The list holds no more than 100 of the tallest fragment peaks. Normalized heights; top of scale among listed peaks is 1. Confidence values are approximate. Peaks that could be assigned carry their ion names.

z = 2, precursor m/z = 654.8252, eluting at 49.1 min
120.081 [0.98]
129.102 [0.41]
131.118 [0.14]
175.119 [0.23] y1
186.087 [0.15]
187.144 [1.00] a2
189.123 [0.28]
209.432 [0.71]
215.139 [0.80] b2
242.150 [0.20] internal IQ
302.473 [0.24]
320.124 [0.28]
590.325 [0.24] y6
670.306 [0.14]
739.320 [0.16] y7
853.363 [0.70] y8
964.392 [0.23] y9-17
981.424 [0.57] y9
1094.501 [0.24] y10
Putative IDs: {"TLIQNC(+45.99)GGSTIR": "99%"}
Mods: methylthio (MMTS) blocking on C6
Elemental formula: C52H93N17O18S2
Monoisotopic mass: 1307.6326 Da
Precursor error: +2.5 ppm
Share of listed intensity explained: 57%
Order not shown by the fragments: T1-L2, G7-I11

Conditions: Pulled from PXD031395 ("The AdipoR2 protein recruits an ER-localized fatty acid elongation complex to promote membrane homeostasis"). The study's record names Caenorhabditis elegans and Homo sapiens. Sample conditions: material: whole worms; extract: anti-HA immunoprecipitate; method: Q Exactive HF, HCD. enzyme=trypsin. The fragmentation method was HCD.